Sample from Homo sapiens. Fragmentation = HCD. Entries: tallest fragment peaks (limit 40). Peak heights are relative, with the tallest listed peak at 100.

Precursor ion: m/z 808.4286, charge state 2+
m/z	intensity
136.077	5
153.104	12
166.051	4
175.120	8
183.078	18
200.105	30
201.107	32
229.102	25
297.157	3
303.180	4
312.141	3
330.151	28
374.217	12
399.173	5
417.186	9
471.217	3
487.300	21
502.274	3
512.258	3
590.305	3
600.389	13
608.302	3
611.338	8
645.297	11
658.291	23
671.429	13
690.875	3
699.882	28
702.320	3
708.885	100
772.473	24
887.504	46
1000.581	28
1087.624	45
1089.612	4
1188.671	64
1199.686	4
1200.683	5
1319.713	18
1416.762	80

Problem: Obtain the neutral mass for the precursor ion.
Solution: From (m/z − 1.00728) × 2 we get 1614.843 Da.

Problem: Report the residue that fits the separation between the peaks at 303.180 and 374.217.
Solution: The interval measures 71.037 and matches alanine (A), residue mass 71.037.

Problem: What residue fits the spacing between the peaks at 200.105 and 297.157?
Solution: The observed gap, 97.052, agrees with the residue mass of proline (P), 97.053.

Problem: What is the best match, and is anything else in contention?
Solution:
* AQPMTSLDTAILAQR, probability 99%

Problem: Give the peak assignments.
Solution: 175.120 is y1, 303.180 is y2, 374.217 is y3, 487.300 is y4, 600.389 is y5, 671.429 is y6, 772.473 is y7, 887.504 is y8, 1000.581 is y9, 1087.624 is y10, 1188.671 is y11, 1319.713 is y12, 1416.762 is y13, 708.885 is y13++, 200.105 is b2, 297.157 is b3, 699.882 is y13-H2O++, 183.078 is b2-NH3, 201.107 is internal PM-CO, 229.102 is internal PM, 312.141 is internal PMT-H2O, 330.151 is internal PMT, 417.186 is internal PMTS, 645.297 is internal PMTSLD

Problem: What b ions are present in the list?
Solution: b2 and b3.

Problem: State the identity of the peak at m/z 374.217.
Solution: m/z 374.217 is assigned as y3, that is, the last 3 residues (AQR), charge 1+.